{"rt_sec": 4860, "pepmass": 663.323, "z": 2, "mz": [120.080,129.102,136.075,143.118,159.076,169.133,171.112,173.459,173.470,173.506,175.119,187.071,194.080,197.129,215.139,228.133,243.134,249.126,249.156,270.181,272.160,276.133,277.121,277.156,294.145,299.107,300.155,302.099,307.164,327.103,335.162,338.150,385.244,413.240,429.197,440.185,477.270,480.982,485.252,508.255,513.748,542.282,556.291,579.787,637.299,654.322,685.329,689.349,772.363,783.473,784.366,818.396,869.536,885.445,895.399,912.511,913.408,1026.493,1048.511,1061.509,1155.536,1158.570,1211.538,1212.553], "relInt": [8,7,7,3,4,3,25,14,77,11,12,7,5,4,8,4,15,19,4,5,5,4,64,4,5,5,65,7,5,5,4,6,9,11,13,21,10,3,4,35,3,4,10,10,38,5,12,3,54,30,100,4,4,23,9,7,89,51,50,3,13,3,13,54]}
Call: IGELEFEGLM(diox)R
How sure: 0.90
Elemental formula: C57H92N14O20S; Share of listed intensity explained: 61%; Bonds covered: 9 of 10; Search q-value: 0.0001; Source protein: Adducin 3 (ADD3, A0A8D1HCF3); Position in protein: 366-376; Protein's organism: Sus scrofa; Observed mass: 1324.631 Da; Order not fixed by the main ion series: G8-L9
Labelled peaks: 784.37 y6, 913.41 y7, 300.16 b3, 277.12 internal LM(diox), 1212.55 y10, 1026.49 y8, 637.30 y5, 508.26 y4, 171.11 b2, 249.13 internal LM(diox)-CO, 243.13 internal EL, 429.20 internal GELE, 1155.54 y9, 175.12 y1, 413.24 b4, 895.40 y7-H2O, 385.24 a4, 120.08 immonium F, 215.14 internal EL-CO, 187.07 internal GE, 338.15 y2, 654.32 precursor-H2O^2, 272.16 a3, 159.08 internal GE-CO, 818.40 b7, 542.28 b5, 689.35 b6, 143.12 a2, 513.75 y8^2

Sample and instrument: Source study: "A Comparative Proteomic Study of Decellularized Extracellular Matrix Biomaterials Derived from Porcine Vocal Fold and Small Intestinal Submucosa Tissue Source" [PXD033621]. The sample derives from Sus scrofa. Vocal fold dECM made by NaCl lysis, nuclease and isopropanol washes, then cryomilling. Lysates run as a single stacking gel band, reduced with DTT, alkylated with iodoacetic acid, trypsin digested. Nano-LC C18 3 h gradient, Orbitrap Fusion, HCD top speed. Sample details: material: small intestinal submucosa; treatment: decellularized (commercial). Enzymatic digestion was performed using trypsin. The measurements were made on Orbitrap Fusion.